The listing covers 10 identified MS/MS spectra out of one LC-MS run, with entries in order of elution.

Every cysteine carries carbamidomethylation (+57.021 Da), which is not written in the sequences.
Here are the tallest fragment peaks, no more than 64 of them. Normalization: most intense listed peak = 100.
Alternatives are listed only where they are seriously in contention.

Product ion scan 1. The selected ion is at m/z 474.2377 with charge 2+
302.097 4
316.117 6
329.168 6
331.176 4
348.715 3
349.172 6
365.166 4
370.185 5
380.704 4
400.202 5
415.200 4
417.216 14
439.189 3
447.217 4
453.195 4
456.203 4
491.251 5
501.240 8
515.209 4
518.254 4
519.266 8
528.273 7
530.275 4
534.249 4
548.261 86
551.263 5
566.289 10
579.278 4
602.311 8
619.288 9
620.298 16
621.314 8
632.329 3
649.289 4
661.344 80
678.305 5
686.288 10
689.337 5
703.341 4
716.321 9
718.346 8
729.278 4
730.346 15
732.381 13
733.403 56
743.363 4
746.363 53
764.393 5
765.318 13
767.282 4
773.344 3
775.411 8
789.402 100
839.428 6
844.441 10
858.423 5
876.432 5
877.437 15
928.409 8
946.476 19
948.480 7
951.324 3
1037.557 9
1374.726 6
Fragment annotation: [(331.176, "y7++"), (349.172, "y3"), (528.273, "b7"), (548.261, "y6"), (661.344, "y7"), (732.381, "y8"), (789.402, "y9"), (858.423, "y10-H2O"), (876.432, "y10")]
Peptide candidates:
1) ASGALGAASDK	0.99
Formula: C38H66N12O16
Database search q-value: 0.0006

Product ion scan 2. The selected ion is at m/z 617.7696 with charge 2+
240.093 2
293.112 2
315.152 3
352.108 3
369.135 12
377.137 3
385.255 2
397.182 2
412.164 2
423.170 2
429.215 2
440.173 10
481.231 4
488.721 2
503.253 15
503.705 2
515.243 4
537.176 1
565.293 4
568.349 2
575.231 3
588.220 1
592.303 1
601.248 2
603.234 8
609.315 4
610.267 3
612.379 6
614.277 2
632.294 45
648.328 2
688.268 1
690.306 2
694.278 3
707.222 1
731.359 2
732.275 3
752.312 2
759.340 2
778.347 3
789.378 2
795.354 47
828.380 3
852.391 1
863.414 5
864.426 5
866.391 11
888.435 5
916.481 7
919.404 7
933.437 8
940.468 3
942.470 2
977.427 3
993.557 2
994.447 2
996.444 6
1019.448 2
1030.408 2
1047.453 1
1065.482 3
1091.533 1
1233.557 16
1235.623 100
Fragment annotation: [(240.093, "b2"), (352.108, "b3-NH3"), (369.135, "b3"), (440.173, "b4"), (503.253, "y4"), (603.234, "b5"), (614.277, "y5-H2O"), (632.294, "y5"), (732.275, "b6"), (795.354, "y6"), (866.391, "y7"), (977.427, "y8-H2O")]
Peptide candidates:
1) [Gln->pyro-Glu]-QQEAYEAEQR	0.90
Formula: C51H75N15O21
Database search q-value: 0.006

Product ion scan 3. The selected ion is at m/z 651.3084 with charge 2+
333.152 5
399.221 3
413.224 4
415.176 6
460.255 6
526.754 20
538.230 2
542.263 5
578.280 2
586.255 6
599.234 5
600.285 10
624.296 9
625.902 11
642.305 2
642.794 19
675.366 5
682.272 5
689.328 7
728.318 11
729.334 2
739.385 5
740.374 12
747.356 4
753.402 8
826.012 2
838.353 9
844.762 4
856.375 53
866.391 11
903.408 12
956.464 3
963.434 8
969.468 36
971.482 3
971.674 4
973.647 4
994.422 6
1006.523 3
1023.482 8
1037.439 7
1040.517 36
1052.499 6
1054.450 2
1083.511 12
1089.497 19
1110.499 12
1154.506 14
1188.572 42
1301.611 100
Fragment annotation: [(333.152, "b3"), (413.224, "y3"), (460.255, "FALQ internal"), (642.305, "precursor-H2O++"), (642.794, "precursor-NH3++"), (689.328, "b6"), (728.318, "y6"), (856.375, "y7"), (969.468, "y8"), (1023.482, "y9-NH3"), (1040.517, "y9"), (1110.499, "b10-NH3"), (1301.611, "precursor")]
Peptide candidates:
1) NFALQDEATHR	0.98
Formula: C55H84N18O19
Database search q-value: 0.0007

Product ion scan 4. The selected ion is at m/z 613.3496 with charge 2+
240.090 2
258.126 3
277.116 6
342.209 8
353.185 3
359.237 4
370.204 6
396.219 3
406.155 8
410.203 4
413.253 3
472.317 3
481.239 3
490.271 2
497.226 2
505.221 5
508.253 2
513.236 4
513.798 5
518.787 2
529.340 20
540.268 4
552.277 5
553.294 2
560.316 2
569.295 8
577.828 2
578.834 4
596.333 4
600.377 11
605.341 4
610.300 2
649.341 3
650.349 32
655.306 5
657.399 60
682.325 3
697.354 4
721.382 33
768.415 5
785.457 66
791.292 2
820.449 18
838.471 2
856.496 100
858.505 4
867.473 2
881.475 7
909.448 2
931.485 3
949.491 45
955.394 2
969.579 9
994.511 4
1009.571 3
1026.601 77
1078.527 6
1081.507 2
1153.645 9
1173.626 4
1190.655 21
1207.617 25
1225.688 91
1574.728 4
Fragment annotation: [(342.209, "y3-NH3"), (353.185, "b4-NH3"), (359.237, "y3"), (370.204, "b4"), (472.317, "y4"), (513.798, "y11++"), (529.340, "y5"), (552.277, "b6-NH3"), (569.295, "b6"), (577.828, "y12++"), (600.377, "y6"), (657.399, "y7"), (697.354, "b8"), (768.415, "y8-NH3"), (785.457, "y8"), (856.496, "y9"), (867.473, "b10"), (969.579, "y10"), (1009.571, "y11-NH3"), (1026.601, "y11"), (1225.688, "precursor")]
Peptide candidates:
1) AQGLAQGAGLAIR	0.99
Formula: C52H92N18O16
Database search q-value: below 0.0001

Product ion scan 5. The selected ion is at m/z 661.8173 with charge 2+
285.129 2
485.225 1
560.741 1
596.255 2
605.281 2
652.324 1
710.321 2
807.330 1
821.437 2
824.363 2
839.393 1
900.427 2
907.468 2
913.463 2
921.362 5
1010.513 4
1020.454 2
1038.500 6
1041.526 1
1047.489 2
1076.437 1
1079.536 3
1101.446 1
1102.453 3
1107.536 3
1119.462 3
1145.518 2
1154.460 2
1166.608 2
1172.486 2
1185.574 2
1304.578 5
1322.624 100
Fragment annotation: [(285.129, "b2"), (652.324, "b6-H2O"), (900.427, "b8"), (1038.500, "y9"), (1047.489, "b9"), (1185.574, "y10"), (1322.624, "precursor")]
Peptide candidates:
1) HFSLNATEFEK	0.90
Formula: C60H87N15O19
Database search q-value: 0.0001

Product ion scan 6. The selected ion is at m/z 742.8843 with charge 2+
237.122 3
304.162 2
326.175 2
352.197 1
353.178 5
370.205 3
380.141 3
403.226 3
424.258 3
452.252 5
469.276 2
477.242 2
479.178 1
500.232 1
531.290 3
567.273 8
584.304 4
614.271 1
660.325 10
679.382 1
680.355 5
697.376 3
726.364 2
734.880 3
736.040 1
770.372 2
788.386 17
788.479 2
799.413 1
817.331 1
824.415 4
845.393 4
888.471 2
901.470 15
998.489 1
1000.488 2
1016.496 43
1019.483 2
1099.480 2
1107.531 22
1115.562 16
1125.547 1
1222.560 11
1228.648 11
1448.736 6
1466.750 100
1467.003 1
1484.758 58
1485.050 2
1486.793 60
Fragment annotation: [(304.162, "y2"), (352.197, "b3-H2O"), (353.178, "b3-NH3"), (370.205, "b3"), (403.226, "y3"), (452.252, "b4-NH3"), (469.276, "b4"), (500.232, "y8-NH3++"), (531.290, "y4"), (567.273, "b5-NH3"), (584.304, "b5"), (660.325, "y5"), (679.382, "b6-H2O"), (680.355, "b6-NH3"), (697.376, "b6"), (770.372, "y6-H2O"), (788.386, "y6"), (901.470, "y7"), (998.489, "y8-H2O"), (1016.496, "y8"), (1115.562, "y9"), (1228.648, "y10"), (1484.758, "precursor")]
Peptide candidates:
1) QQLVDLQEQVER	0.99
Formula: C62H105N19O23
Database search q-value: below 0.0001

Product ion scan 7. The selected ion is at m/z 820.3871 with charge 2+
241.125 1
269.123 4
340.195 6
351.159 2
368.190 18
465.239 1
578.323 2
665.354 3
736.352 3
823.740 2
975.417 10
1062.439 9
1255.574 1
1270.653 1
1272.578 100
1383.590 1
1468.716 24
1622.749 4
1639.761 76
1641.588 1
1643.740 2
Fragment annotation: [(241.125, "a3"), (269.123, "b3"), (340.195, "a4"), (351.159, "b4-NH3"), (368.190, "b4"), (465.239, "b5"), (578.323, "b6"), (665.354, "b7"), (975.417, "y8"), (1062.439, "y9"), (1255.574, "y11-NH3"), (1272.578, "y11"), (1468.716, "y13"), (1639.761, "precursor")]
Peptide candidates:
1) GNPVPISPTADDWDR	0.90
Formula: C71H106N20O25
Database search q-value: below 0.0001

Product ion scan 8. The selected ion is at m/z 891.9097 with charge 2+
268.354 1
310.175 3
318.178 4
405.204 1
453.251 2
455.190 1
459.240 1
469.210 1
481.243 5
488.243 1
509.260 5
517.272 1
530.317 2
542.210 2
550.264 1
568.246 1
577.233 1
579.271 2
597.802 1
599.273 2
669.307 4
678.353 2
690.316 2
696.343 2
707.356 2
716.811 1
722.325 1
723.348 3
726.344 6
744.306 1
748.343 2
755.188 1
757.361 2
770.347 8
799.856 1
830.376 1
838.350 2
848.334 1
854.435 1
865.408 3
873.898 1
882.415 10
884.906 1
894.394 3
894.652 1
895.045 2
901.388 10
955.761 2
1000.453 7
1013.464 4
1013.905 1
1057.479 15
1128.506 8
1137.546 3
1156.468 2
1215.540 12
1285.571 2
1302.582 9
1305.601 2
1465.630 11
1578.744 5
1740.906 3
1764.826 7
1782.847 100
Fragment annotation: [(310.175, "y2"), (318.178, "b3"), (453.251, "a4"), (481.243, "b4"), (550.264, "b5-H2O"), (599.273, "y11-H2O++"), (669.307, "y5"), (726.344, "b7"), (770.347, "y6"), (901.388, "y7"), (1000.453, "y8"), (1013.464, "b10"), (1057.479, "y9"), (1128.506, "y10"), (1215.540, "y11"), (1285.571, "y12-NH3"), (1302.582, "y12"), (1465.630, "y13"), (1578.744, "y14")]
Peptide candidates:
1) FGIYSSAGVMTCAQYK	0.99
Formula: C79H119N19O24S2
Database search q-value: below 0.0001

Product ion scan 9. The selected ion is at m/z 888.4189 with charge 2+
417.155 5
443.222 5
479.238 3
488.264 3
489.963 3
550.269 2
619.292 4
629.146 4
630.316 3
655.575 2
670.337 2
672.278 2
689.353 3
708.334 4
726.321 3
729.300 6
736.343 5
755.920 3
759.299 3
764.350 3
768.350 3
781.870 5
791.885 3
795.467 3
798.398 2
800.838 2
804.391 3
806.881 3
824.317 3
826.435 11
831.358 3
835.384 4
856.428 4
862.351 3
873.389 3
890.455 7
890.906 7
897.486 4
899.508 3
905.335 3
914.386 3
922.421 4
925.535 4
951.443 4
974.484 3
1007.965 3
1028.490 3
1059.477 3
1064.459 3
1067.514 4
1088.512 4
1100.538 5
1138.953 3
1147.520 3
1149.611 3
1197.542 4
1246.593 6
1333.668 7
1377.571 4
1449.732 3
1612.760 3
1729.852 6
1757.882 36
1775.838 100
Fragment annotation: [(417.155, "b4"), (550.269, "y11++"), (630.316, "y6"), (826.435, "y8"), (1246.593, "y12"), (1775.838, "precursor")]
Peptide candidates:
1) ADETLFDSAPVEPASAR	0.90
Formula: C76H118N20O29
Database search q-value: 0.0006

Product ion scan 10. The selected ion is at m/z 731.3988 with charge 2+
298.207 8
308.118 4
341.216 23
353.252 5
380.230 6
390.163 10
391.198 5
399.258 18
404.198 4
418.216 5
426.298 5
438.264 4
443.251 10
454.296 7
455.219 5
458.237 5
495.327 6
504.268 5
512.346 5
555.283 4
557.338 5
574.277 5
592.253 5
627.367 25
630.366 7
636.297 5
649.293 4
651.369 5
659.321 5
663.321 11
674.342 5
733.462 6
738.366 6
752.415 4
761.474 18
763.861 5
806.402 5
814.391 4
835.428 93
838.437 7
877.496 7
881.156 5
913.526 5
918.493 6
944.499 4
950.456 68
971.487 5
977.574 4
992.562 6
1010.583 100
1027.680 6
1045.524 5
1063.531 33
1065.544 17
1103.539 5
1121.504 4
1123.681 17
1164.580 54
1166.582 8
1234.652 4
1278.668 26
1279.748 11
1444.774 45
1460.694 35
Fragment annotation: [(298.207, "b3"), (391.198, "y3"), (399.258, "b4"), (418.216, "y7++"), (504.268, "y4"), (512.346, "b5"), (574.277, "y10-NH3++"), (627.367, "b6"), (738.366, "y6"), (835.428, "y7"), (950.456, "y8"), (1045.524, "y9-H2O"), (1063.531, "y9"), (1164.580, "y10")]
Peptide candidates:
1) ALLTIDPSFIESR	0.99
Formula: C66H108N16O21
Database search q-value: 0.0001

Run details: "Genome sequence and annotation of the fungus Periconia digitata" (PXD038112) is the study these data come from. In terms of species, the sample is from Periconia digitata. enzyme=trypsin. Instrument used: timsTOF Pro.